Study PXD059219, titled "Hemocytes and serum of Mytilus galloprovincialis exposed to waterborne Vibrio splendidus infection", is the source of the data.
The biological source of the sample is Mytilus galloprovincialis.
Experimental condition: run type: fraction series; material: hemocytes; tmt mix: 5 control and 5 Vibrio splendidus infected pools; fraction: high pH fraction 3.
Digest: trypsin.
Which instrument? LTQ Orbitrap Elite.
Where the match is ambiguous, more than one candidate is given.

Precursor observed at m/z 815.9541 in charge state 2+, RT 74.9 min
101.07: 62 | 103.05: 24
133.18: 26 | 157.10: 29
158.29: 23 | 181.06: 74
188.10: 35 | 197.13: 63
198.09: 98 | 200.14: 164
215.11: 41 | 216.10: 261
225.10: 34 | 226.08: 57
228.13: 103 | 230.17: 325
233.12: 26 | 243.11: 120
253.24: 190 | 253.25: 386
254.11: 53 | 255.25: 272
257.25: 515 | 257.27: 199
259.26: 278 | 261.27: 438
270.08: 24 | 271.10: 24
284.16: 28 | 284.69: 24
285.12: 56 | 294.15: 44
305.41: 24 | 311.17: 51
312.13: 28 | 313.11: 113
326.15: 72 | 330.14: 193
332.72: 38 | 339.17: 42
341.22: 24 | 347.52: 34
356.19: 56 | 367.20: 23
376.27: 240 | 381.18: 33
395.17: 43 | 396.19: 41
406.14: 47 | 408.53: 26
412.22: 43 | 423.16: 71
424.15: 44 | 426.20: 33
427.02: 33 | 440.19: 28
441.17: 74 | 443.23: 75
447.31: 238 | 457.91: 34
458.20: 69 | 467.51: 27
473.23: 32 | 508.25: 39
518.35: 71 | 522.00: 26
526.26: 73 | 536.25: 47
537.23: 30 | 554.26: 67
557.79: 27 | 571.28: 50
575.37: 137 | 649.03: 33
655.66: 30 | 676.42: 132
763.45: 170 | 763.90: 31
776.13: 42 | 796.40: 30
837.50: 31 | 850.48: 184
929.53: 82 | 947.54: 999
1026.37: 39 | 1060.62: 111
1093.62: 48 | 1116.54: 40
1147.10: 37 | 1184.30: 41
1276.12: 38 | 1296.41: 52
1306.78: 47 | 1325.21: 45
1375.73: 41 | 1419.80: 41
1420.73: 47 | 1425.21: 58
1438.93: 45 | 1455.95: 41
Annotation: 947.54 y8 | 230.17 cleaved tag | 216.10 b3 | 376.27 y1 | 447.31 y2 | 330.14 internal SQN | 850.48 y7 | 763.45 y6 | 575.37 y4 | 676.42 y5 | 1060.62 y9 | 198.09 b3-H2O | 929.53 y8-H2O | 443.23 internal SQNI | 441.17 b5-NH3 | 326.15 b4-H2O | 518.35 y3 | 458.20 b5 | 554.26 b6-NH3 | 101.07 a2 | 356.19 internal QNI | 571.28 b6 | 188.10 a3 | 312.13 internal SQN-H2O | 440.19 b5-H2O | 341.22 internal NII
First choice: GASQNIIPSSTGAAK(tmt) (confidence 0.98)
PTMs: a TMT 6/10/11-plex tag on K15 | Formula: C66[13C]4H120N19[15N]O24 | Intensity explained: 43% | Stretches of unproven order: G1-S3, Q4-N5